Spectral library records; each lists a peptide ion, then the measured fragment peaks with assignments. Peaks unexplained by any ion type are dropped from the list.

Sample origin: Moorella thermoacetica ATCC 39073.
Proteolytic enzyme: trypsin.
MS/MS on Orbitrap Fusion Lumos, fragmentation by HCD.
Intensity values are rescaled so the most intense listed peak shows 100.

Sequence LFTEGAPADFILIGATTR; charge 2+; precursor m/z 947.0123
120.081|20%[Imm-F] 159.077|4%[internal EG-28] 175.119|16%[y1] 187.072|13%[internal EG] 233.165|13%[a2] 235.108|5%[internal DF-28] 242.150|5%[internal IGA] 249.123|5%[internal FT] 258.108|7%[internal EGA] 261.161|9%[b2]
263.103|8%[internal DF] 284.125|8%[internal PAD] 288.121|8%[internal TEG] 344.197|8%[b3-18] 431.194|6%[internal PADF] 505.277|19%[y5] 544.277|6%[internal PADFI] 601.305|8%[b6-18] 618.359|11%[y6] 657.363|6%[internal PADFIL]
731.443|13%[y7] 844.526|6%[y8] 991.593|20%[y9] 1106.620|11%[y10] 1177.649|7%[y11] 1274.713|100%[y12] 1345.749|8%[y13] 1402.771|17%[y14] 1531.813|6%[y15]
Match confidence: 99%

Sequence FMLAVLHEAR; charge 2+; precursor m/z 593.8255
110.072|57%[Imm-H] 120.081|27%[Imm-F] 175.119|100%[y1] 246.156|18%[y2] 251.122|75%[a2] 279.116|49%[b2] 454.770|17%[y8^2] 512.258|41%[y4] 625.344|59%[y5] 724.414|51%[y6]
795.447|70%[y7] 908.532|70%[y8]
Match confidence: 99%